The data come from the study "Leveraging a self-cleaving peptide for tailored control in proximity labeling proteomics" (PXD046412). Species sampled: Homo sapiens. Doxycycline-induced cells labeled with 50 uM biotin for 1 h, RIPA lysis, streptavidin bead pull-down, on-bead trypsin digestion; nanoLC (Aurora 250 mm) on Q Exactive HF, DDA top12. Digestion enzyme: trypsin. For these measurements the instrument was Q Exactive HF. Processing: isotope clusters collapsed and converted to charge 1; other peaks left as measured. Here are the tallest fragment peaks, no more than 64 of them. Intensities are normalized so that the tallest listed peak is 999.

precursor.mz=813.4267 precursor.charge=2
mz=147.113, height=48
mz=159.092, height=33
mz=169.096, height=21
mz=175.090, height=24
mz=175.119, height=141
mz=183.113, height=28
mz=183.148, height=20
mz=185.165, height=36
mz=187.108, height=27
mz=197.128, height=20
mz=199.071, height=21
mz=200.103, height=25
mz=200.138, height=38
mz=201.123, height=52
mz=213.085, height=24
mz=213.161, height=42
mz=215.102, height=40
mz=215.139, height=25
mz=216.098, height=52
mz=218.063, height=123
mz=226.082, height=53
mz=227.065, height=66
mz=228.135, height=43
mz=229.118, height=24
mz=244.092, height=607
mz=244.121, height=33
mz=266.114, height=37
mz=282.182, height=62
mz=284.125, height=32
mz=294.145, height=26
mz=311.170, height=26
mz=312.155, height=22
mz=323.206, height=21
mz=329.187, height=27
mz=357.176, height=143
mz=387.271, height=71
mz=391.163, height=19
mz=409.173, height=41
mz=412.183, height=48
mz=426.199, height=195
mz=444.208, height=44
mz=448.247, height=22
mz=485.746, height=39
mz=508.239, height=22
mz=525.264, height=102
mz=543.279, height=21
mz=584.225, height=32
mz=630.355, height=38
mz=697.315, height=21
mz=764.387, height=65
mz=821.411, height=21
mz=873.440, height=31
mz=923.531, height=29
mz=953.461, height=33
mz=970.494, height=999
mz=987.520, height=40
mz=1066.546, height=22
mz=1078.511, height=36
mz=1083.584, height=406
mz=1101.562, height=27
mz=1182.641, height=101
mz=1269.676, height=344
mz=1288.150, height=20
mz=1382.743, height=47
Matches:
  DQISVLPNEQDLVR (99%)
Chemical formula: C69H116N20O25
Monoisotopic mass: 1624.8420 Da
Error: -2.0 ppm
Bonds covered: 9 of 13
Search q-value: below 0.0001
Species: Homo sapiens
Precursor neutral mass: 1624.839 Da
Order not fixed by the main ion series: D1-Q2, N8-E9, Q10-D11, L12-V13
Annotation:
970.494 → y8
244.092 → b2
1083.584 → y9
1269.676 → y11
426.199 → b4-H2O
357.176 → b3
175.119 → y1
525.264 → b5-H2O
1182.641 → y10
387.271 → y3
227.065 → b2-NH3
226.082 → b2-H2O
201.123 → int. IS
216.098 → a2
444.208 → b4
213.161 → int. VL
485.746 → y8^2
630.355 → y5
185.165 → int. VL-CO
953.461 → y8-NH3
873.440 → y7
183.113 → int. IS-H2O
187.108 → int. SV
229.118 → int. DL
1066.546 → y9-NH3
697.315 → int. PNEQDL
543.279 → b5
169.096 → int. SV-H2O